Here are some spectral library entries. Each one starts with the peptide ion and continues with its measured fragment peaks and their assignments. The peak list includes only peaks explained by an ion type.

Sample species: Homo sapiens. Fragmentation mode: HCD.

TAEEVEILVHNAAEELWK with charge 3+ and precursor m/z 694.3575
110.072	7	imm(H)
129.102	6	y1-H2O
130.086	6	y1-NH3
145.097	100	a2
147.113	12	y1
159.092	22	imm(W)
173.092	78	b2
201.087	11	AE internal
201.123	8	EV-CO internal
215.139	5	EI-CO internal
229.118	17	EV internal
231.098	7	EE-CO internal
241.082	9	EE-H2O internal
243.134	8	EI internal
259.092	21	EE internal
284.124	5	b3-H2O
302.135	20	b3
330.130	7	AEE internal
333.192	27	y2
340.150	14	EEV-H2O internal
342.202	10	VEI internal
356.218	6	EIL internal
358.161	15	EEV internal
431.177	13	b4
446.275	9	y3
455.286	7	VEIL internal
471.246	6	EVEI internal
487.203	9	EEVE internal
549.273	25	y9++
575.320	8	y4
598.807	10	y10++
655.348	18	y11++
704.361	6	y5
711.891	16	y12++
767.407	10	y13-H2O++
767.906	11	y13-NH3++
775.397	9	y6
776.410	27	y13++
825.946	19	y14++
826.447	22	y14++ isotope
846.435	12	y7
881.465	4	y15-H2O++
881.962	6	y15-NH3++
890.468	15	y15++
890.969	19	y15++ isotope
945.985	6	y16-H2O++
946.486	9	y16-H2O++ isotope
954.989	24	y16++
955.491	31	y16++ isotope
960.480	28	y8
1097.537	43	y9
1196.606	22	y10
1309.690	14	y11
Estimated probability: 0.99

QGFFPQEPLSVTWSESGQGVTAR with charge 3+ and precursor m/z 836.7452
101.071	4	a1
120.081	34	imm(F)
159.092	60	imm(W)
175.119	16	y1
183.150	6	PL-CO internal
186.088	8	b2
211.145	5	PL internal
217.082	5	SE internal
226.119	16	PQ internal
246.156	10	y2
260.140	10	TW-CO internal
280.166	17	PLS-H2O internal
288.135	13	TW internal
298.176	7	PLS internal
316.130	6	b3-NH3
333.156	36	b3
347.204	29	y3
355.162	41	PQE internal
446.272	6	y4
452.232	7	a4
462.215	7	b4-H2O
480.225	18	b4
498.292	5	PLSVT internal
502.230	6	FPQE internal
503.294	31	y5
565.299	12	PQEPL internal
631.352	13	y6
652.331	6	PQEPLS internal
688.313	5	b6-NH3
688.374	51	y7
705.334	7	b6
775.406	70	y8
816.364	11	b7-H2O
817.354	14	b7-NH3
834.371	31	b7
886.440	6	y9-H2O
904.449	50	y9
973.470	10	y10-H2O
991.481	100	y10
1044.516	10	b9
1113.535	9	b10-H2O
1131.548	6	b10
1159.547	4	y11-H2O
1177.561	47	y11
1230.614	5	b11
1260.598	5	y12-H2O
1278.609	33	y12
1313.655	10	b12-H2O
1331.665	6	b12
1377.677	5	y13
1464.711	8	y14
Estimated probability: 0.99

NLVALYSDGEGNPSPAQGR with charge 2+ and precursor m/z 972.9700
136.076	10	imm(Y)
171.113	9	VA internal
175.119	16	y1
200.139	65	a2
228.134	65	b2
232.140	18	y2
284.196	10	LVA internal
297.157	6	PAQ internal
299.207	6	a3
310.175	9	b3-NH3
327.202	86	b3
360.198	9	y3
381.214	9	b4-NH3
398.239	45	b4
511.260	9	y5-NH3
511.328	8	b5
528.289	48	y5
615.324	5	y6
695.345	6	y7-NH3
712.373	100	y7
826.411	6	y8
883.439	54	y9
1069.506	81	y11
1184.520	21	y12
1271.560	94	y13
1417.609	6	y14-NH3
1434.625	67	y14
1547.701	30	y15
1618.740	41	y16
Estimated probability: 0.99

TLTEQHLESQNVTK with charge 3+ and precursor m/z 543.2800
110.071	5	imm(H)
129.102	5	y1-H2O
130.086	5	y1-NH3
147.112	12	y1
187.144	100	a2
215.138	21	b2
248.160	13	y2
496.212	6	TEQH internal
528.277	6	y9++
537.274	5	precursor-H2O+++
583.300	11	y10-H2O++
583.793	11	y10-NH3++
656.823	5	y11++
676.363	14	y6
707.349	46	y12++
805.407	15	y7
918.486	16	y8
1055.537	7	y9
Estimated probability: 0.99